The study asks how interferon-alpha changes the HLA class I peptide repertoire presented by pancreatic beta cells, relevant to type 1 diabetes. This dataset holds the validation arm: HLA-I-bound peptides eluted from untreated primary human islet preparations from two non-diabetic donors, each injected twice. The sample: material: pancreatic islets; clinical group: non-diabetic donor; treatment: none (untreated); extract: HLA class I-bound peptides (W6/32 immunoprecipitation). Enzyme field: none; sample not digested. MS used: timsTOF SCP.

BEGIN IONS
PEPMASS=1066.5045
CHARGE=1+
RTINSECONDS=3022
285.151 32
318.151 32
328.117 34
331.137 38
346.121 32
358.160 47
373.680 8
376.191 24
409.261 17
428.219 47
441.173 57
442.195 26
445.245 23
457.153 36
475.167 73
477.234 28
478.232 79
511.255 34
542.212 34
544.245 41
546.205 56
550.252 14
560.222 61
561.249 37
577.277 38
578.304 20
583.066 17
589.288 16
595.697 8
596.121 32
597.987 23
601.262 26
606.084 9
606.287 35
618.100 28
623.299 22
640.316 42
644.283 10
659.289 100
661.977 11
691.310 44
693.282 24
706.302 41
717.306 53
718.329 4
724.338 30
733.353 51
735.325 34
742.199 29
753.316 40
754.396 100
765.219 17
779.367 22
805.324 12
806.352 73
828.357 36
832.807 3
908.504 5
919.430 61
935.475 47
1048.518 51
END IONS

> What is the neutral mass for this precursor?
The expression (m/z − 1.00728) × 1 evaluates to 1065.497 Da.

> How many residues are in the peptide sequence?
9 residues long.

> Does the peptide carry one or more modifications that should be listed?
None.

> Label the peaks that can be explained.
691.310,y6
919.430,y8
376.191,b3
477.234,b4
606.287,b5
735.325,b6
806.352,b7
717.306,b6-H2O
1048.518,parent-H2O

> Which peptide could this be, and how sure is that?
FLDTEEAEL (98%)

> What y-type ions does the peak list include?
y6 and y8.

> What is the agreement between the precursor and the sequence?
Theoretical m/z 1066.4939; mass error +9.9 ppm.

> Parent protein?
Regulator of nonsense transcripts 1 (UPF1, Q92900), residues 15 to 23.

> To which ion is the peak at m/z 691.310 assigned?
The annotation at m/z 691.310 is y6, which stands for the last 6 residues (TEEAEL), charge 1+.